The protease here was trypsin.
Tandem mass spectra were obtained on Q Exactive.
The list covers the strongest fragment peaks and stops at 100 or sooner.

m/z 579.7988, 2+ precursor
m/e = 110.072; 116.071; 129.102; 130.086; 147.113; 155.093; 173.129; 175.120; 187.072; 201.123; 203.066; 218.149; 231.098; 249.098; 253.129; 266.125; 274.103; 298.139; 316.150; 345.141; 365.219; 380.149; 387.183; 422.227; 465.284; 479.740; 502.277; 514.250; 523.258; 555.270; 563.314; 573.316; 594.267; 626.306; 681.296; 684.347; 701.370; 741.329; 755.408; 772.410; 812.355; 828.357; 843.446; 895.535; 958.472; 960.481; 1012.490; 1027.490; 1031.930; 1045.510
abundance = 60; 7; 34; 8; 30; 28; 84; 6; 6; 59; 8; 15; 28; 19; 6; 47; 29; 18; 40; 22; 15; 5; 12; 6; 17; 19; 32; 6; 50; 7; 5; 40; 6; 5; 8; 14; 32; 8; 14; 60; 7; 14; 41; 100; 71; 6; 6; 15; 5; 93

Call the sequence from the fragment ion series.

Converting the precursor at m/z 579.7988 (2+) to neutral mass gives 1157.583 Da.

y ions: C-terminus first, starting mass water plus a proton (19.018):
y1 147.113: +128.095 = K
y2 218.149: +71.036 = A
y3 365.219: +147.070 = F
y4 502.277: +137.058 = H
y5 573.316: +71.039 = A
y6 701.370: +128.054 = Q
y7 772.410: +71.040 = A
y8 843.446: +71.036 = A
y9 958.472: +115.026 = D
y10 1045.510: +87.038 = S
Difference between MH+ and the last y ion: 113.08 = L/I

b series | from N-terminus | start H+ (1.007):
b2 201.123: +200.116 = possibly L/I + S, or T + V
b3 316.150: +115.027 = D
b4 387.183: +71.033 = A
b(n) 1012.490: +625.307 = an open gap
Delta (MH+ - H2O - last b): 128.09 = K

Sequence matched: ISDAAQAHFAK (theoretical mass 1157.583 Da). The masses do not tell L from I, so that choice is not read from the ladders.

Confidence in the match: secure, 99%
Peaks accounted for:
* 110.072 = imm. H
* 129.102 = y1-H2O
* 130.086 = y1-NH3
* 147.113 = y1
* 173.129 = a2
* 187.072 = DA internal
* 201.123 = b2
* 203.066 = SD internal
* 218.149 = y2
* 274.103 = SDA internal
* 298.139 = b3-H2O
* 316.150 = b3
* 345.141 = SDAA internal
* 365.219 = y3
* 387.183 = b4
* 422.227 = y8^2
* 479.740 = y9^2
* 502.277 = y4
* 514.250 = y10-H2O^2
* 523.258 = y10^2
* 573.316 = y5
* 684.347 = y6-NH3
* 701.370 = y6
* 772.410 = y7
* 843.446 = y8
* 958.472 = y9
* 1012.490 = b10
* 1027.490 = y10-H2O
* 1045.510 = y10